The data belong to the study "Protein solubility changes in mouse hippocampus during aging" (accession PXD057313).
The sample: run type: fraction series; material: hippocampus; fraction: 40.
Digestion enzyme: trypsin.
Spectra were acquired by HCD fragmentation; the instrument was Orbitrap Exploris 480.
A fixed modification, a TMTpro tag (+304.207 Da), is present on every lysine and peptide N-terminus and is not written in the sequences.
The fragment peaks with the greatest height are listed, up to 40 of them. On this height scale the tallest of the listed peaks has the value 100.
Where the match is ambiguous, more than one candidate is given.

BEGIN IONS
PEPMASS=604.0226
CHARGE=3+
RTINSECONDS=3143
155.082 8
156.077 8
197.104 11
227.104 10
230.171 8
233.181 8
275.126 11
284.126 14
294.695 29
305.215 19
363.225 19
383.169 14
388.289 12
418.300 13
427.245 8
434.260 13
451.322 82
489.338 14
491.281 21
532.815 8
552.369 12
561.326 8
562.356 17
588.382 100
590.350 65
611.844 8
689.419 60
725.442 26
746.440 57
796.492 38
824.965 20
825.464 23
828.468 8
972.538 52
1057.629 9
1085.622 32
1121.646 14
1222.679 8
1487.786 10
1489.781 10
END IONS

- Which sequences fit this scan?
  - EGVVGPELHHK, probability 99%

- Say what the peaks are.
  155.08 [internal-GP]; 227.10 [internal-PE]; 275.13 [internal-HH]; 284.13 [internal-GPE]; 294.70 [y2++]; 305.22 [tag ion]; 363.23 [y3++]; 434.26 [b1+]; 451.32 [y1+]; 491.28 [b2+]; 532.82 [y6++]; 561.33 [y7++]; 562.36 [a3+]; 588.38 [y2+]; 590.35 [b3+]; 611.84 [b9++]; 689.42 [b4+]; 725.44 [y3+]; 746.44 [b5+]; 972.54 [b7+]; 1057.63 [a8+]; 1085.62 [b8+]; 1121.65 [y7+]; 1222.68 [b9+]

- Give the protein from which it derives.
  Plectin (Plec, Q9QXS1), residues 2900 to 2910.